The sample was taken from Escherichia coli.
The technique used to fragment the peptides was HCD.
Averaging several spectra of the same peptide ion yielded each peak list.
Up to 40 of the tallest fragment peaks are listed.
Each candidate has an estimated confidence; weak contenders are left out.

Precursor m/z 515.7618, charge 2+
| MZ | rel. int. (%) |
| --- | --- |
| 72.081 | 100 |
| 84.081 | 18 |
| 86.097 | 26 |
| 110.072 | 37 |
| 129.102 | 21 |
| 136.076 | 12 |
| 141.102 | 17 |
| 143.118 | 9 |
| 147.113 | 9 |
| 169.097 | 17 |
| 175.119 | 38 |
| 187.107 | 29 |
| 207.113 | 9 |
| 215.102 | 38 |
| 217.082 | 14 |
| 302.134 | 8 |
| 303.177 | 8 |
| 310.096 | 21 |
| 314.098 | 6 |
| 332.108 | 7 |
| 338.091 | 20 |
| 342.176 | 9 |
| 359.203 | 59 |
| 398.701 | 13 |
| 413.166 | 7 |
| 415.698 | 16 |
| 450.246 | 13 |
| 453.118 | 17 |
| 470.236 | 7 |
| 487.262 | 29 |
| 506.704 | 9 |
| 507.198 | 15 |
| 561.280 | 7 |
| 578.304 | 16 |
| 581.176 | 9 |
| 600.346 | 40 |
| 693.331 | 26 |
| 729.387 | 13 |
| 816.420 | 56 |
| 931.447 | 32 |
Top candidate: VDSELQPSR
Probability correct: 99%
Not ruled out: none close
Modifications: none | Molecular formula: C42H71N13O17 | Matched intensity: 60% | Bonds covered: 7 of 8 | Protein's organism: Escherichia coli
Labelled peaks:
* 72.081 = immonium V
* 86.097 = immonium L/I
* 175.119 = y1
* 187.107 = a2
* 215.102 = b2
* 217.082 = int. SE
* 302.134 = b3
* 314.098 = int. DSE-H2O
* 332.108 = int. DSE
* 342.176 = y3-NH3
* 359.203 = y3
* 413.166 = b4-H2O
* 470.236 = y4-NH3
* 487.262 = y4
* 600.346 = y5
* 729.387 = y6
* 816.420 = y7
* 931.447 = y8